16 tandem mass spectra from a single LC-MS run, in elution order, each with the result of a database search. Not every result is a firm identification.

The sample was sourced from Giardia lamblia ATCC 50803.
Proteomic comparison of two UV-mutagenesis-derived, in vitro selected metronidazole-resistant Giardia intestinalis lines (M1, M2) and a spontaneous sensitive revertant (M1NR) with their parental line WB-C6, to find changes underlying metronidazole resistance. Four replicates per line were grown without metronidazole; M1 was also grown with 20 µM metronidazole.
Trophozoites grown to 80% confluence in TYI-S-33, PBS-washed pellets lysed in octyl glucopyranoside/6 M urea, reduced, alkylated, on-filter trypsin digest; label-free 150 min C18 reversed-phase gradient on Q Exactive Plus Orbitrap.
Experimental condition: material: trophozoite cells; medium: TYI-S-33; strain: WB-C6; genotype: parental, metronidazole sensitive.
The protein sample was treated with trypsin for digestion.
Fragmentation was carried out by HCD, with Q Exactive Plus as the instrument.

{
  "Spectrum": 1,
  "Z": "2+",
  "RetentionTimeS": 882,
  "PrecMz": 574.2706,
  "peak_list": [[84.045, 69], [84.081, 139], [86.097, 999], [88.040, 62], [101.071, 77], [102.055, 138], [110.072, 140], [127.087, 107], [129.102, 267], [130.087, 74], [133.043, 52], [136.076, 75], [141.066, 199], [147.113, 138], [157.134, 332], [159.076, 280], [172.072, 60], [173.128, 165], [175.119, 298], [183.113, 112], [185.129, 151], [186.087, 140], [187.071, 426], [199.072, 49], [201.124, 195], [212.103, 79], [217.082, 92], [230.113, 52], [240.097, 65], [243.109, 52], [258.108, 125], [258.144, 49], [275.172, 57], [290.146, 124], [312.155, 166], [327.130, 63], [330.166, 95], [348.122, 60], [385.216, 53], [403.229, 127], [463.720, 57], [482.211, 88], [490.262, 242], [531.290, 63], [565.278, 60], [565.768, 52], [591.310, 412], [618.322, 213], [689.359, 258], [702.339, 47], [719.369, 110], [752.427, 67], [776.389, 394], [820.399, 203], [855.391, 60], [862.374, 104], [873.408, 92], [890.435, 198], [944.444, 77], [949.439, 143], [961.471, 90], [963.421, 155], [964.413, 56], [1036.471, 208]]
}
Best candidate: ADANGQTSIDR (confident, 99%)
Ion assignments:
84.045: imm Q-NH3
86.097: imm L/I
88.040: imm D
101.071: imm Q
159.076: a2
172.072: internal-NG
173.128: internal-SI-CO
175.119: y1
183.113: internal-SI-H2O
186.087: internal-AN
187.071: b2
201.124: internal-SI
230.113: a3
240.097: b3-H2O
243.109: internal-ANG
258.108: b3
290.146: y2
385.216: y3-H2O
403.229: y3
490.262: y4
591.310: y5
702.339: y6-NH3
719.369: y6
776.389: y7
873.408: y8-NH3
890.435: y8
944.444: y9-NH3
961.471: y9

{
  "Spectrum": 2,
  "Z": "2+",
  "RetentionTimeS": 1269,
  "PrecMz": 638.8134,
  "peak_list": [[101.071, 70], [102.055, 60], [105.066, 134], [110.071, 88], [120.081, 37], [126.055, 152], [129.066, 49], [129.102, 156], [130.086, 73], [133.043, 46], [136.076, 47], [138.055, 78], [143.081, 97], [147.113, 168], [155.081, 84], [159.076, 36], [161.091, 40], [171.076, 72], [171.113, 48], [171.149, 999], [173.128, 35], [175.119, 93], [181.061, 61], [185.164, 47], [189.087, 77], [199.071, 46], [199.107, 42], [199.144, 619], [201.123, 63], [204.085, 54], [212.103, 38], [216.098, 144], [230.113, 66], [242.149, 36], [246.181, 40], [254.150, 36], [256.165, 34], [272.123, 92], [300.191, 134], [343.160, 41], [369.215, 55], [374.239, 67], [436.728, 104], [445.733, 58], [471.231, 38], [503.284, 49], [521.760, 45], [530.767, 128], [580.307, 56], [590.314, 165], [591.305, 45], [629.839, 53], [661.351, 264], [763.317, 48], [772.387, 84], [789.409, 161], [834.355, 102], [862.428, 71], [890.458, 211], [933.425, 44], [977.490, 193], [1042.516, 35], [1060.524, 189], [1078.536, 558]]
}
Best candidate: SQPTSALQDSNK at M+1 (possible, 55%)
Ion assignments:
101.071: imm Q
129.102: y1-H2O
130.086: y1-NH3
147.113: y1
199.071: b2-NH3
216.098: b2
521.760: y10-H2O^2
530.767: y10^2
862.428: y8
1042.516: y10-H2O
1060.524: y10

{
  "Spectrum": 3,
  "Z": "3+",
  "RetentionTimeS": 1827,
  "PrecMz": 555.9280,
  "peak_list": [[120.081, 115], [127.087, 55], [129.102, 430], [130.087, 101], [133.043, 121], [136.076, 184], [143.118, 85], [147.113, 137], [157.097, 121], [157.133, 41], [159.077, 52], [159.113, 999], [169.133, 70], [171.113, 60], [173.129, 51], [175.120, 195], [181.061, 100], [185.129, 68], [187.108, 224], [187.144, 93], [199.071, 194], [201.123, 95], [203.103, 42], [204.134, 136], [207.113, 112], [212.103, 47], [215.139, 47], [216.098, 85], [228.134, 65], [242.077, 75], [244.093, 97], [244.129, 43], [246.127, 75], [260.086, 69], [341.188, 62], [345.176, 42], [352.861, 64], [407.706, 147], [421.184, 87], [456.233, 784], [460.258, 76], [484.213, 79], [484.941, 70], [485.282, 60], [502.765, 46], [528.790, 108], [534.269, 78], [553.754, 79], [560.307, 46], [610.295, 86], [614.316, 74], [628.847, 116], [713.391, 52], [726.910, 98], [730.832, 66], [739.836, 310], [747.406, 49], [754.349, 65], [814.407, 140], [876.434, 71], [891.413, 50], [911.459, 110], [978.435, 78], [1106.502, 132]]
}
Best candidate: SVGSDIGASHSYYHGK at M+1 (confident, 99%)
Ion assignments:
129.102: y1-H2O
130.087: y1-NH3
136.076: imm Y
147.113: y1
159.113: a2
187.108: b2
204.134: y2
216.098: internal-GAS
242.077: internal-GSD-H2O
244.129: b3
260.086: internal-GSD
553.754: y10^2
610.295: y11^2
730.832: y14-H2O^2
739.836: y14^2
754.349: y6
891.413: y7
978.435: y8
1106.502: y10

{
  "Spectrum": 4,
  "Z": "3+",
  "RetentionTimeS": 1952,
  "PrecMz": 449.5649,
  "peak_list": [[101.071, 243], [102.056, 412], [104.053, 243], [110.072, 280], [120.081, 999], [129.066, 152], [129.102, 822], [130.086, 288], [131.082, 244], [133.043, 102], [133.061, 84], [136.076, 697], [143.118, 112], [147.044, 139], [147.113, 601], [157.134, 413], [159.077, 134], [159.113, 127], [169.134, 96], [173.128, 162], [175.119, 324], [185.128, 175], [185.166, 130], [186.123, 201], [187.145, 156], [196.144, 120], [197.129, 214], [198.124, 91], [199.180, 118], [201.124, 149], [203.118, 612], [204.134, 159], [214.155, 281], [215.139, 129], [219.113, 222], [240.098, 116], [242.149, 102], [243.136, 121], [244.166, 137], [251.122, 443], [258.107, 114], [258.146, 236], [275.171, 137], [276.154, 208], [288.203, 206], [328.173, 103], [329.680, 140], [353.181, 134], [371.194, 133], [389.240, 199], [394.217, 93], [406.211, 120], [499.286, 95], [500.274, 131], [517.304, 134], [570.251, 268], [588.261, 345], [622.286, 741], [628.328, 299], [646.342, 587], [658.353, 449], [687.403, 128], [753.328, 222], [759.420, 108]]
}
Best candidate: GKD(cam)ETIEQLEK (unlikely, 35%) or GKDE(cam)TIEQLEK (unlikely, 30%) or (cam)-GKDETIEQLEK (unlikely, 10%)
Ion assignments under the best match:
101.071: imm Q
102.056: imm E
129.102: y1-H2O
130.086: y1-NH3
147.113: y1
186.123: b2
258.146: y2-H2O
276.154: y2
353.181: internal-IEQ-H2O
371.194: internal-IEQ
389.240: y3
499.286: y4-H2O
500.274: y4-NH3
517.304: y4
570.251: b5-H2O
588.261: b5
628.328: y5-H2O
646.342: y5
759.420: y6

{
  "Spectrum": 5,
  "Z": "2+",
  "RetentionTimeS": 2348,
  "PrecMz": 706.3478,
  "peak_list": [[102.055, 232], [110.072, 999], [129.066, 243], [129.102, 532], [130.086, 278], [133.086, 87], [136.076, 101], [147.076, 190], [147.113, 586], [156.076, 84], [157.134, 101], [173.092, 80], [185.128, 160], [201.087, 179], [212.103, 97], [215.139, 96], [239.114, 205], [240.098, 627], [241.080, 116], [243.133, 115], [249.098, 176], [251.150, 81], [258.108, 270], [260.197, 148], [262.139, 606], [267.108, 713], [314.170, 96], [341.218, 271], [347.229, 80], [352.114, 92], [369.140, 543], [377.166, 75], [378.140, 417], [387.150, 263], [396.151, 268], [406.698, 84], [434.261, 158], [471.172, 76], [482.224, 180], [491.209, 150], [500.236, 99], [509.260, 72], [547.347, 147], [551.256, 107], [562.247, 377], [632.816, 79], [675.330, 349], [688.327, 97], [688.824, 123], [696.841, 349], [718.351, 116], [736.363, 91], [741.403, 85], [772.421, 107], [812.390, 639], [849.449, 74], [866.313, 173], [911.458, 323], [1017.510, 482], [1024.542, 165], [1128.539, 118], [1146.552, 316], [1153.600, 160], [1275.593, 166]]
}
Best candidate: EQELVHLANDDK at M+1 (confident, 99%)
Ion assignments:
102.055: a1
110.072: imm H
129.102: y1-H2O
130.086: y1-NH3
147.113: y1
157.134: internal-LA-CO
185.128: internal-LA
215.139: internal-EL-CO
240.098: b2-H2O
241.080: b2-NH3
243.133: internal-EL
251.150: internal-HL
258.108: b2
262.139: y2
369.140: b3-H2O
377.166: y3
387.150: b3
406.698: y7^2
482.224: b4-H2O
491.209: y4
500.236: b4
562.247: y5
632.816: y11-NH3^2
675.330: y6
696.841: precursor-H2O^2
718.351: b6-H2O
736.363: b6
812.390: y7
849.449: b7
911.458: y8
1024.542: y9

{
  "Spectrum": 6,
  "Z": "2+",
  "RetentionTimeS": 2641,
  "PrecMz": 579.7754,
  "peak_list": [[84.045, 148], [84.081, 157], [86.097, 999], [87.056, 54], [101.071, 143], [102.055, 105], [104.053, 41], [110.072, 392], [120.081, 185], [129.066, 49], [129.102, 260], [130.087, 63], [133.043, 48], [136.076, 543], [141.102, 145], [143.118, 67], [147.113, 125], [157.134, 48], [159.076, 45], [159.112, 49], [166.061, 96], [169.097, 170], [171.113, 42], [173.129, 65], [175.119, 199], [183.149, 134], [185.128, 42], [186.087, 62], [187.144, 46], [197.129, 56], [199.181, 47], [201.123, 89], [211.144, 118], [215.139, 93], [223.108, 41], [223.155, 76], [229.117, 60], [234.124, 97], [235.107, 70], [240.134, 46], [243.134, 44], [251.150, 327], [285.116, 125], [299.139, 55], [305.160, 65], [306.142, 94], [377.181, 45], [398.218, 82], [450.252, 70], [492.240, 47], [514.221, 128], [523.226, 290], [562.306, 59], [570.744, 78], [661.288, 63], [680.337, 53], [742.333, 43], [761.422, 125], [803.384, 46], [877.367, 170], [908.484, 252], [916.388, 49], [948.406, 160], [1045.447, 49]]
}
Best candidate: LPASEFTQHE (confident, 99%)
Ion assignments:
84.045: imm E-H2O
86.097: imm L/I
101.071: imm Q
102.055: imm E
110.072: imm H
120.081: imm F
183.149: a2
211.144: b2
285.116: y2
377.181: internal-FTQ
514.221: y4
523.226: y9^2
661.288: y5
877.367: y7
948.406: y8
1045.447: y9

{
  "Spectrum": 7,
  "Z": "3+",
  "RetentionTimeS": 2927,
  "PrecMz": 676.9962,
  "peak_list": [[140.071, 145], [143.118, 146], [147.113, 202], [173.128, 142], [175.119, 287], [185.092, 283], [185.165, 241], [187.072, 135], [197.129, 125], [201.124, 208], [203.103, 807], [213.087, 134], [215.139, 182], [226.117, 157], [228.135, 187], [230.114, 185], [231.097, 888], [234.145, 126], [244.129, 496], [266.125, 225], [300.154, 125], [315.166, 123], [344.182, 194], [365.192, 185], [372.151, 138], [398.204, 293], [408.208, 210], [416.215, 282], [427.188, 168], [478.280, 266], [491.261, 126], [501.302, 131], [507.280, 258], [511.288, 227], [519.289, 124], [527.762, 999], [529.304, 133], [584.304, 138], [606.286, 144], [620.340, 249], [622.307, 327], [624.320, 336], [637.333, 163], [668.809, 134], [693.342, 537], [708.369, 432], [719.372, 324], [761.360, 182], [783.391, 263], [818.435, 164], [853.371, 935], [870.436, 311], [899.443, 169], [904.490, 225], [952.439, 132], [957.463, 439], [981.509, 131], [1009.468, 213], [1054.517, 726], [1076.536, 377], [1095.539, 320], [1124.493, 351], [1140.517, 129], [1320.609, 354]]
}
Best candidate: TELVGHAPVN(deam)GVC(cam)ADVSSSK at M+1 (probable, 90%)
Ion assignments:
147.113: y1
187.072: internal-AD
197.129: internal-PV
203.103: a2
213.087: b2-H2O
231.097: b2
234.145: y2
266.125: internal-GHA
344.182: b3
365.192: internal-VGHA
408.208: y4
427.188: y8^2
507.280: y5
622.307: y6
637.333: b6
693.342: y7
708.369: b7
761.360: b15^2
853.371: y8
899.443: y18^2
904.490: b9
952.439: y9
1009.468: y10
1076.536: b11
1124.493: y11
1320.609: y13

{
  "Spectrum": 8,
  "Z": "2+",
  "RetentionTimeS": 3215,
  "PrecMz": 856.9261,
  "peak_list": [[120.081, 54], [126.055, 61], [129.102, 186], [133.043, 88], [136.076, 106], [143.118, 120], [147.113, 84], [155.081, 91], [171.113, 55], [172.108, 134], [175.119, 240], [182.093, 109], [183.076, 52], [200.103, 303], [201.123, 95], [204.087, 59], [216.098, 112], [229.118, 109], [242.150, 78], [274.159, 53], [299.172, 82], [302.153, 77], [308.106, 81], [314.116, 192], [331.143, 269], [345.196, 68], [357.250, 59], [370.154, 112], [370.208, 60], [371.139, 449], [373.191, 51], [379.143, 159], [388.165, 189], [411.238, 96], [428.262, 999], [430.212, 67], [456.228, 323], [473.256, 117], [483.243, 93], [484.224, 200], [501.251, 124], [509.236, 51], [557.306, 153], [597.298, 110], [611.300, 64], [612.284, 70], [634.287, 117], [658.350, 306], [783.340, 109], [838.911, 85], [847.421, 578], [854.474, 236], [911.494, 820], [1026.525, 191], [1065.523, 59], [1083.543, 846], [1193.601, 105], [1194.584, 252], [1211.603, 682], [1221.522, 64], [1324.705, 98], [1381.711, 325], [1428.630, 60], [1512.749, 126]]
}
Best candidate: QAMGIQGDGPVTEPGVR at M+1 (confident, 99%)
Ion assignments:
143.118: internal-GI-CO
155.081: internal-GP
171.113: internal-GI
172.108: a2
175.119: y1
182.093: b2-H2O
183.076: b2-NH3
200.103: b2
201.123: internal-VT
242.150: internal-IQ
299.172: internal-GIQ
302.153: internal-MGI
314.116: b3-NH3
331.143: b3
370.154: b4-H2O
371.139: b4-NH3
373.191: internal-AMGI
388.165: b4
411.238: y4-NH3
428.262: y4
430.212: internal-MGIQ
473.256: a5
483.243: b5-H2O
484.224: b5-NH3
501.251: b5
557.306: y5
597.298: y12-H2O^2
611.300: b6-H2O
612.284: b6-NH3
658.350: y6
783.340: b8-H2O
847.421: precursor-H2O^2
854.474: y8
911.494: y9
1026.525: y10
1065.523: y11-H2O
1083.543: y11
1193.601: y12-H2O
1194.584: y12-NH3
1211.603: y12
1381.711: y14
1512.749: y15

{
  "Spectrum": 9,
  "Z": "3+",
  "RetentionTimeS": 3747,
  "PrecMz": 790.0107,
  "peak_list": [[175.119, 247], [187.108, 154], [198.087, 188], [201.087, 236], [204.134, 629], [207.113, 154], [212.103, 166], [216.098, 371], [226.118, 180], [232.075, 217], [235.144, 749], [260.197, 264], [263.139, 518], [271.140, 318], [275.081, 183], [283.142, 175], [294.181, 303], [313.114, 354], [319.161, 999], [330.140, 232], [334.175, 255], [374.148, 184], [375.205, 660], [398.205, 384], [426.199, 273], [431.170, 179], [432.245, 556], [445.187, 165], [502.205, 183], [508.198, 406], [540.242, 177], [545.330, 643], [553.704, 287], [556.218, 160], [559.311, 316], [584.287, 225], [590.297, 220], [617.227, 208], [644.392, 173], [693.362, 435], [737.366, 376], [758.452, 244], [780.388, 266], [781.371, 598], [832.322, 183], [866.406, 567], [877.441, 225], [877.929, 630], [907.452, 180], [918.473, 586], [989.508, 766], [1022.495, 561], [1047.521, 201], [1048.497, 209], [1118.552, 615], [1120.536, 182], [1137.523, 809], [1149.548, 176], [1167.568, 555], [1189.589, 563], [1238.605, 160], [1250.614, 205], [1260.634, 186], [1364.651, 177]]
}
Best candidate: AAQC(cam)ADNTNC(cam)AAEAC(cam)NVLIDGK at M+2 (confident, 98%)
Ion assignments:
187.108: y2-NH3
204.134: y2
271.140: b3
319.161: y3
330.140: internal-NTN
374.148: internal-C(cam)NV
431.170: b4
432.245: y4
445.187: internal-AC(cam)NV
502.205: b5
545.330: y5
617.227: b6
644.392: y6
832.322: b8
918.473: y8
989.508: y9
1118.552: y10
1189.589: y11
1260.634: y12

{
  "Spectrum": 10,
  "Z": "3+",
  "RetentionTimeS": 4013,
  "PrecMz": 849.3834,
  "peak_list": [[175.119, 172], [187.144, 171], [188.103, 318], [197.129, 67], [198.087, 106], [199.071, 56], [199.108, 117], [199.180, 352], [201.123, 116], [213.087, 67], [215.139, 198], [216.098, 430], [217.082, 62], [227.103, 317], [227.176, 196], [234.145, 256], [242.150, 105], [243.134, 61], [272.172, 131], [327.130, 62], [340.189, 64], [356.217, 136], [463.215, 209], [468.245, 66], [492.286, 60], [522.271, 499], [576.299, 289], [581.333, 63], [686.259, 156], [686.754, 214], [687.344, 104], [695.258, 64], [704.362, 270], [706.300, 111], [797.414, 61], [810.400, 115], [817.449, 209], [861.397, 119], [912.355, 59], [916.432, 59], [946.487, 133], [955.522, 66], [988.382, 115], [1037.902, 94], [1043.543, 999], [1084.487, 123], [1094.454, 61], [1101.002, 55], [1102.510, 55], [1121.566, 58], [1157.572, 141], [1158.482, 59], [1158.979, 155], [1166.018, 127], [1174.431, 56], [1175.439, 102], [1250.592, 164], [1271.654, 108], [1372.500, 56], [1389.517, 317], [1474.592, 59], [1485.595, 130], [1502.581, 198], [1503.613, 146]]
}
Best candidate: NTEDAEEAHNYDIPEIQINDSK at M+1 (confident, 99%)
Ion assignments:
188.103: a2
198.087: b2-H2O
199.071: b2-NH3
199.108: internal-PE-CO
215.139: internal-EI-CO
216.098: b2
227.103: internal-PE
234.145: y2
242.150: internal-IQ
243.134: internal-EI
327.130: b3-H2O
340.189: internal-IPE
463.215: y4
468.245: internal-PEIQ
522.271: y9^2
576.299: y5
581.333: internal-PEIQI
686.259: b12-H2O^2
686.754: b12-NH3^2
695.258: b12^2
704.362: y6
817.449: y7
946.487: y8
1043.543: y9
1101.002: y19^2
1271.654: y11
1372.500: b12-NH3
1389.517: b12
1485.595: b13-NH3

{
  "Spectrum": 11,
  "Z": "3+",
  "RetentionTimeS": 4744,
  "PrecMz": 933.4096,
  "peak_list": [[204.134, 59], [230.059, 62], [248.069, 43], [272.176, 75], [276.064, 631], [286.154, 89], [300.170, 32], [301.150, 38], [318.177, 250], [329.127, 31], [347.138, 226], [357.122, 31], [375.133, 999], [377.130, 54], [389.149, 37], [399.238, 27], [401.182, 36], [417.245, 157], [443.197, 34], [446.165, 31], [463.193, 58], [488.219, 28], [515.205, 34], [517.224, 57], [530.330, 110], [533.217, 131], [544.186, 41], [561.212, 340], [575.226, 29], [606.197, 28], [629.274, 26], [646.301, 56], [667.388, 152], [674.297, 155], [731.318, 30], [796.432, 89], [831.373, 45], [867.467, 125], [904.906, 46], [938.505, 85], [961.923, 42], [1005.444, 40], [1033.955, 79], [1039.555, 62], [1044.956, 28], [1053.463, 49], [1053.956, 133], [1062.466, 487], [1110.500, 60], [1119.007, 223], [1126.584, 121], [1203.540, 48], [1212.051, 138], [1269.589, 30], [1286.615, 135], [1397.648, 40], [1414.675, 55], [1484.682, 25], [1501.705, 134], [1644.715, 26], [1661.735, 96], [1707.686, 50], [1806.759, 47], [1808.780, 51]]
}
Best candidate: C(cam)DVWIGGSNFC(cam)SQC(cam)STAAEHLVNGK at M+1 (confident, 99%)
Ion assignments:
204.134: y2
248.069: a2
272.176: internal-WI-CO
276.064: b2
286.154: internal-VW
300.170: internal-WI
301.150: y3-NH3
318.177: y3
347.138: a3
357.122: b3-H2O
375.133: b3
399.238: y4-H2O
401.182: internal-DVW
417.245: y4
530.330: y5
533.217: a4
561.212: b4
646.301: a5
667.388: y6
674.297: b5
731.318: b6
796.432: y7
831.373: y15^2
867.467: y8
904.906: y16^2
938.505: y9
961.923: y17^2
1005.444: y18^2
1033.955: y19^2
1039.555: y10
1053.463: y20-H2O^2
1053.956: y20-NH3^2
1062.466: y20^2
1110.500: y21-NH3^2
1119.007: y21^2
1126.584: y11
1203.540: y22-NH3^2
1212.051: y22^2
1269.589: y12-NH3
1286.615: y12
1397.648: y13-NH3
1414.675: y13
1484.682: y14-NH3
1501.705: y14
1644.715: y15-NH3
1661.735: y15

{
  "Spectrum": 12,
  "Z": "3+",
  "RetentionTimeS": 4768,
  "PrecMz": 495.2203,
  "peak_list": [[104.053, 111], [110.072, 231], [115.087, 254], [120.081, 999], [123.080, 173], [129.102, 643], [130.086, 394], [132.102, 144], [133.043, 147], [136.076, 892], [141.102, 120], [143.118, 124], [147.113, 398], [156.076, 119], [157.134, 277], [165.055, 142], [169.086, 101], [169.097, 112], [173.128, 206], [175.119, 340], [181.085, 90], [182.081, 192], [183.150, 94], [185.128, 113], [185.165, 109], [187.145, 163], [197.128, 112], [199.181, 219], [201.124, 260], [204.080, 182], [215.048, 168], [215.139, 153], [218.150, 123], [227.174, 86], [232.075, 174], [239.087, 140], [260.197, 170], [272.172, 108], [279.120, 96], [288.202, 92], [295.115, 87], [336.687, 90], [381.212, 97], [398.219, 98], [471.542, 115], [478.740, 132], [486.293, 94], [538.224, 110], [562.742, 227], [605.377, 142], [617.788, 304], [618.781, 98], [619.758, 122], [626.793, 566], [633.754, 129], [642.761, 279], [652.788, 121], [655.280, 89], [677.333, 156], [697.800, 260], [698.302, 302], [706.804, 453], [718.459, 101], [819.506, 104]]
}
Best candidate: AC(cam)YDELSLIYAK plus a calcium ion in place of two protons (+37.947 Da), site not determined (possible, 40%)
Ion assignments:
129.102: y1-H2O
130.086: y1-NH3
133.043: imm C(cam)
136.076: imm Y
147.113: y1
201.124: y2-NH3
204.080: a2
218.150: y2
232.075: b2
381.212: y3
471.542: y11^3
478.740: y8-H2O^2
617.788: y10-H2O^2
626.793: y10^2
697.800: y11-H2O^2
698.302: y11-H2O^2 13C
706.804: y11^2

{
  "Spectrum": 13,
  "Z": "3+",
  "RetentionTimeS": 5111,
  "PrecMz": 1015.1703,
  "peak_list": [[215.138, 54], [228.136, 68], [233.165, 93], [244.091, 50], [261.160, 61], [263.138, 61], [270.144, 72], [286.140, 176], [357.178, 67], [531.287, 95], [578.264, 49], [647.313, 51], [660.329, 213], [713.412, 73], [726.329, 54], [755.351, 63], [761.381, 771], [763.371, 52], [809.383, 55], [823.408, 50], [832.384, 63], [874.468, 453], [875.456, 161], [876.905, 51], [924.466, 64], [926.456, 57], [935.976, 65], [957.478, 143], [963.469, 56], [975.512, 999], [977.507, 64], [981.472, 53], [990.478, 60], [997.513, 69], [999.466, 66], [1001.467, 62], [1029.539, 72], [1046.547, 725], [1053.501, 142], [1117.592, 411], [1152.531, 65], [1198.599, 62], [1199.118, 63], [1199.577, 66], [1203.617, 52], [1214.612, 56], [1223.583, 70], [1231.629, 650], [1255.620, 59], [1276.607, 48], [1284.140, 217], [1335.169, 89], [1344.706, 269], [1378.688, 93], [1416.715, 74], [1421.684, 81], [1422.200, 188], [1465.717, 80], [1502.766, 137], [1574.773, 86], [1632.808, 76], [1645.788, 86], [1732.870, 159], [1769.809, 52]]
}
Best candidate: LSSSTGNADNLLHTESALNAATLTEENLR at M+1 (confident, 99%)
Ion assignments:
215.138: internal-TL
228.136: internal-NL
244.091: internal-EN
270.144: b3-H2O
357.178: b4-H2O
531.287: y4
647.313: b13-NH3^2
660.329: y5
761.381: y6
874.468: y7
926.456: y17-H2O^2
963.469: b19^2
975.512: y8
990.478: b20-NH3^2
1029.539: y9-NH3
1046.547: y9
1117.592: y10
1198.599: y22^2
1214.612: y11-NH3
1231.629: y11
1255.620: y23^2
1284.140: y24^2
1344.706: y12
1421.684: y27^2
1502.766: y14
1732.870: y16

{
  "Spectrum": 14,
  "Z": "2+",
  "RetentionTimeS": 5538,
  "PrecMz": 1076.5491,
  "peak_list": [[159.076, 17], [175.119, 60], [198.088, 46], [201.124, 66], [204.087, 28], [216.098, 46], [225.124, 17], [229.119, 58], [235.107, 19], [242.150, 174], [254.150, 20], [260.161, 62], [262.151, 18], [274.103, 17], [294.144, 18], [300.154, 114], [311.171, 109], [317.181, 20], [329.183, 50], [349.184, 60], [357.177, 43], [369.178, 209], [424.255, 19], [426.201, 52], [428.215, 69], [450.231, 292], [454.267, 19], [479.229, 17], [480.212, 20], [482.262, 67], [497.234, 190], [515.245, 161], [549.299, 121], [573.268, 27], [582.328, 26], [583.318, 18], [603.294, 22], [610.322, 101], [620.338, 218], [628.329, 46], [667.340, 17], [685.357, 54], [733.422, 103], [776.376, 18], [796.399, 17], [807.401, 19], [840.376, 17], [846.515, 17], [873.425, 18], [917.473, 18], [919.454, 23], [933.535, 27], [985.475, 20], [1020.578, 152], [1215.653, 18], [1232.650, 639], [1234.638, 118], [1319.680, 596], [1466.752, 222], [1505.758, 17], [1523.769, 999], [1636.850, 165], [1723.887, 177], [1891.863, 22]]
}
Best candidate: ADIQSIGFSPDSSIIAVTSSR at M+1 (confident, 99%)
Ion assignments:
159.076: a2
175.119: y1
198.088: internal-QS-H2O
201.124: internal-SI
216.098: internal-QS
229.119: internal-DI
235.107: internal-FS
242.150: internal-IQ
262.151: y2
300.154: b3
311.171: internal-IQS-H2O
329.183: internal-IQS
349.184: y3
357.177: internal-DIQ
428.215: b4
450.231: y4
497.234: b5-H2O
515.245: b5
549.299: y5
610.322: b6-H2O
620.338: y6
628.329: b6
667.340: b7-H2O
685.357: b7
733.422: y7
917.473: y18-H2O^2
919.454: b9
933.535: y9
1020.578: y10
1232.650: y12
1319.680: y13
1466.752: y14
1505.758: y15-H2O
1523.769: y15
1636.850: y16
1723.887: y17

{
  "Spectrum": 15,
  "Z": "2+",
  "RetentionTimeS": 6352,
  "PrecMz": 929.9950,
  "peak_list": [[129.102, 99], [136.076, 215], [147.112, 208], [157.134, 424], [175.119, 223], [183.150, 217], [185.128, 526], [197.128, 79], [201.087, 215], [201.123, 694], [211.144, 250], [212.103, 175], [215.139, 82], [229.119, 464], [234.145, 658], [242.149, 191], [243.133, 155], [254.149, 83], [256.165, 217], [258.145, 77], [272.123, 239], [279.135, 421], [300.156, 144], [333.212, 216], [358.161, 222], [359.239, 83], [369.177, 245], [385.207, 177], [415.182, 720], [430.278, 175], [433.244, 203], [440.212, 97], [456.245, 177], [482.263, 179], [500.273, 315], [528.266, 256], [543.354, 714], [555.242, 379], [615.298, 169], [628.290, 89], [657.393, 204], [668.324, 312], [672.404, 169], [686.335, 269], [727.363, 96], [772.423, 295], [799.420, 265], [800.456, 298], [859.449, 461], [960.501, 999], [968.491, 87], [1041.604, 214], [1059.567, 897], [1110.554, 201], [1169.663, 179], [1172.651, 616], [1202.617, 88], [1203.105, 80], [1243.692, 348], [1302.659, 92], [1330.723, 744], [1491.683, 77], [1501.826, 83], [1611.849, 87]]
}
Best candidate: DIEGLSALVTSDNPLVSK at M+1 (confident, 99%)
Ion assignments:
129.102: y1-H2O
147.112: y1
157.134: internal-AL-CO
183.150: internal-PL-CO
185.128: internal-AL
201.123: a2
211.144: internal-PL
212.103: internal-NP
215.139: internal-IE-CO
229.119: b2
234.145: y2
243.133: internal-IE
258.145: internal-GLS
300.156: internal-IEG
333.212: y3
358.161: b3
415.182: b4
440.212: internal-DNPL
500.273: a5
528.266: b5
543.354: y5
615.298: b6
657.393: y6
668.324: b7-H2O
686.335: b7
772.423: y7
799.420: b8
859.449: y8
960.501: y9
1059.567: y10
1172.651: y11
1243.692: y12
1330.723: y13
1611.849: y16-H2O

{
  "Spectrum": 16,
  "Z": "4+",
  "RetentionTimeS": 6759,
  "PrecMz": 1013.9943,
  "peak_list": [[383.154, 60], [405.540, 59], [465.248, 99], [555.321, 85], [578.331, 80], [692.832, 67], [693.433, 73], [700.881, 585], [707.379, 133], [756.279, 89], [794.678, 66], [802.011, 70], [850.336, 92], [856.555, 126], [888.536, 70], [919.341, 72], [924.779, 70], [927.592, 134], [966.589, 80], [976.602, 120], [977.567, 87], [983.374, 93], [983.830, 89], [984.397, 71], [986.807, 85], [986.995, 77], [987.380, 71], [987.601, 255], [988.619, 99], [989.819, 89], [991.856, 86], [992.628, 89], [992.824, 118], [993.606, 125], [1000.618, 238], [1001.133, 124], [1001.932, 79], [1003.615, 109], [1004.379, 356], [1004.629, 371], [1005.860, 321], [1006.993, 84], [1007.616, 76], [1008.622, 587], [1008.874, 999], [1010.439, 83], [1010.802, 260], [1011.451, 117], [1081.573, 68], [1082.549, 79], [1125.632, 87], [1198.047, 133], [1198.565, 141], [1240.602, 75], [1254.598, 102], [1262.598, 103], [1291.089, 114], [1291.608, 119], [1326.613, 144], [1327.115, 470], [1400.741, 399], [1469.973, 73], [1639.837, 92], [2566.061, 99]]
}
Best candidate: IDVHIEPGAFDGFQIPHYGEGDWAPDC(cam)TAGDLVIIVK at M+1 (probable, 90%)
Ion assignments:
465.248: b4
578.331: b5
700.881: y13^2
707.379: b6
856.555: y8
927.592: y9
1198.047: b22^2
1198.565: y22-NH3^2
1254.598: y23-H2O^2
1291.089: b23^2
1326.613: b24^2
1327.115: b24^2 13C
1400.741: y13
1639.837: b15